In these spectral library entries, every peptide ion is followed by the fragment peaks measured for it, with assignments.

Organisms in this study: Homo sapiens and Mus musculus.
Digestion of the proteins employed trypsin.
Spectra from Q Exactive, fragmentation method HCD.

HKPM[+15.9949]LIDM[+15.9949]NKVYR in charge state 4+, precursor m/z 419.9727
120.081 | 12
129.103 | 79
136.076 | 24 <imm Y>
149.024 | 100
154.087 | 21
158.093 | 7 <y1-NH3>
167.034 | 8
171.077 | 7
171.113 | 8
171.138 | 14
172.098 | 12
175.119 | 48 <y1>
197.128 | 11
199.181 | 8
209.092 | 8
209.633 | 8
223.630 | 39
226.120 | 20
266.177 | 32
266.676 | 9
280.171 | 26
298.174 | 25
312.172 | 15 <b5^2+>
321.155 | 13 <y2-NH3>
322.716 | 21
336.713 | 8
338.183 | 79 <y2>
354.716 | 23
358.713 | 7
366.203 | 9
368.712 | 7 <b6^2+>
373.206 | 16
381.199 | 7
381.717 | 10 <y6-CH4SO^2+>
383.718 | 11
383.967 | 8
387.204 | 24
394.227 | 13
399.715 | 32
399.967 | 18
403.973 | 25 <precursor-CH4SO^4+>
404.222 | 19 <precursor-CH4SO^4+ isotope>
413.716 | 10 <y6^2+>
415.714 | 14 <precursor-NH3^4+>
416.227 | 12
426.228 | 29 <b7^2+>
430.719 | 9
437.252 | 97 <y3>
439.229 | 15 <y7-CH4SO^2+>
447.236 | 11 <b11^3+>
467.747 | 6
471.232 | 9 <y7^2+>
471.738 | 13
480.746 | 8
487.259 | 17
492.246 | 8 <b4-H2O>
495.773 | 9 <y8-CH4SO^2+>
527.768 | 12 <y8^2+>
537.279 | 9
564.299 | 10
565.349 | 17 <y4>
584.310 | 9 <y9^2+>
679.389 | 7 <y5>
877.451 | 7 <y7-CH4SO>
Confidence: 99%

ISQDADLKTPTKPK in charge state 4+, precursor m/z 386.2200
110.072 | 6
120.081 | 3
129.103 | 100 <y1-H2O>
130.087 | 5 <y1-NH3>
136.076 | 4
147.113 | 8 <y1>
154.087 | 10
159.077 | 7 <int DA-CO>
171.113 | 6 <int TP-CO>
172.098 | 6
173.129 | 11 <a2>
175.120 | 6
181.061 | 14
185.130 | 4
187.072 | 8 <int DA>
197.129 | 4
198.089 | 3 <int SQ-H2O>
199.072 | 6
199.108 | 7 <int TP>
201.125 | 10 <b2>
212.140 | 4 <int KT-H2O>
216.098 | 21 <int SQ>
226.156 | 14 <y2-H2O>
227.068 | 4
230.150 | 9 <int KT>
242.187 | 11 <int LK>
244.094 | 5 <int QD>
244.166 | 45 <y2>
257.248 | 6
276.679 | 4 <y5-H2O^2+>
285.685 | 9 <y5^2+>
302.099 | 17 <int DAD>
304.868 | 5 <y8^3+>
314.096 | 4
327.204 | 19 <y6-H2O^2+>
331.125 | 9 <int SQD>
336.208 | 4 <y6^2+>
372.260 | 8 <y3>
400.257 | 5 <y7^2+>
410.242 | 5
412.147 | 7
413.131 | 9
415.183 | 4 <int DADL>
428.252 | 11 <int ADLK>
444.209 | 3 <b4>
447.795 | 5 <y8-H2O^2+>
453.126 | 4
456.798 | 9 <y8^2+>
473.310 | 8 <y4>
500.165 | 3
514.313 | 5 <y9^2+>
517.189 | 4
549.831 | 5 <y10^2+>
552.355 | 5 <y5-H2O>
570.363 | 48 <y5>
598.347 | 4
598.842 | 5
607.345 | 20 <y11^2+>
644.327 | 8
653.406 | 7 <y6-H2O>
662.862 | 10 <y12-NH3^2+>
671.410 | 30 <y6>
755.359 | 5
799.504 | 8 <y7>
Confidence: 99%

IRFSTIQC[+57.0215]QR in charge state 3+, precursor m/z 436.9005
101.072 | 25 <imm Q>
110.072 | 3
112.088 | 4 <imm R-NH3>
115.087 | 3
116.071 | 4
120.081 | 13 <imm F>
125.071 | 5
129.066 | 8
129.103 | 15
133.043 | 5 <imm C(cam)>
136.076 | 5
158.093 | 6 <y1-NH3>
175.119 | 27 <y1>
185.165 | 7
187.145 | 3
244.075 | 5
253.166 | 16 <b2-NH3>
268.141 | 4
269.125 | 4
270.192 | 8 <b2>
271.086 | 3
272.069 | 6
279.111 | 3
280.172 | 5
286.152 | 15 <y2-NH3>
287.131 | 15
288.203 | 3
289.096 | 6 <int QC[+57.0215]>
289.177 | 4
293.678 | 9
294.174 | 6
303.177 | 13 <y2>
327.709 | 8
345.719 | 6
417.261 | 4 <b3>
428.171 | 3
446.185 | 6 <y3-NH3>
463.209 | 65 <y3>
476.298 | 4 <a4>
486.282 | 6 <b4-H2O>
500.258 | 3
502.225 | 4
504.294 | 9 <b4>
532.250 | 5
533.322 | 4
545.305 | 3
556.228 | 4
557.219 | 3
559.335 | 3
561.314 | 21
569.317 | 3
573.257 | 11 <y4-H2O>
574.242 | 43 <y4-NH3>
575.330 | 5
577.347 | 32 <a5>
587.332 | 43 <b5-H2O>
591.268 | 100 <y4>
605.342 | 85 <b5>
660.333 | 8
674.398 | 5
690.432 | 15 <a6>
704.352 | 6 <y5>
718.428 | 14 <b6>
773.415 | 4
Confidence: 99%